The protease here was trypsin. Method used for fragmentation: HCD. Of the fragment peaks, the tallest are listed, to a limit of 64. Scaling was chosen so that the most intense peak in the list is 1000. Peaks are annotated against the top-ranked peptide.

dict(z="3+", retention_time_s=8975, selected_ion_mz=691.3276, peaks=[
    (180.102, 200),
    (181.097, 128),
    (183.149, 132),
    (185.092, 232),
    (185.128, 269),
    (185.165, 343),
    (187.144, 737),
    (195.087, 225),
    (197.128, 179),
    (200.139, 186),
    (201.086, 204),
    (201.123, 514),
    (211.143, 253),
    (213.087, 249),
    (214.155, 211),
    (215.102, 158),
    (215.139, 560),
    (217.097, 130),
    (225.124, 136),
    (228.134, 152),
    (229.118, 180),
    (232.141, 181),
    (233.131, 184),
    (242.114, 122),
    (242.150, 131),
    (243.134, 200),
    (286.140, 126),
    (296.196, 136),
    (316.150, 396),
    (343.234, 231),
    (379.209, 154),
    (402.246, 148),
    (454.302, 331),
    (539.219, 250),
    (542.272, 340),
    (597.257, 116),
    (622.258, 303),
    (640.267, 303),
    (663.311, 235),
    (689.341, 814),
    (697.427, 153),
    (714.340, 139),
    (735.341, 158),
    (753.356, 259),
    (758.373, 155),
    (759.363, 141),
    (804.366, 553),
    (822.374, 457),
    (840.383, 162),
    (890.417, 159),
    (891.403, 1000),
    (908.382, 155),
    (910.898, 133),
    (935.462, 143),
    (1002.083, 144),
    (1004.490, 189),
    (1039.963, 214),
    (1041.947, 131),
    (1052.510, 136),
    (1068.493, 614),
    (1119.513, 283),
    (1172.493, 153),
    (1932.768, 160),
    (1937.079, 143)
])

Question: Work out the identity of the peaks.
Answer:
m/z 187.144: internal-TI-CO
m/z 195.087: b(2)
m/z 197.128: internal-TI-H2O
m/z 201.123: internal-IS
m/z 215.139: internal-TI
m/z 229.118: internal-LD
m/z 232.141: y(2)
m/z 316.150: internal-SLD
m/z 379.209: y(3)
m/z 539.219: b(5)
m/z 542.272: y(4)
m/z 622.258: b(6)-H2O
m/z 640.267: b(6)
m/z 689.341: y(5)
m/z 735.341: b(7)-H2O
m/z 753.356: b(7)
m/z 758.373: y(13)-H2O++
m/z 804.366: y(6)
m/z 822.374: b(8)-H2O
m/z 840.383: b(8)
m/z 891.403: y(7)
m/z 935.462: b(9)-H2O
m/z 1004.490: y(8)
m/z 1068.493: b(10)
m/z 1119.513: y(9)

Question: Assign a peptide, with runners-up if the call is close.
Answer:
1. HGNTETISLDISN[Deamidated]FYFGR	almost certain

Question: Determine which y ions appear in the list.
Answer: y2, y3, y4, y5, y6, y7, y8 and y9.

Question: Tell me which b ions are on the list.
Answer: b2, b5, b6, b7, b8 and b10.

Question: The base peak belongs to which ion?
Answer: The ion y(7) accounts for m/z 891.403: the last 7 residues (SNFYFGR), charge 1+.

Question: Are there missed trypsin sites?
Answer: There are none.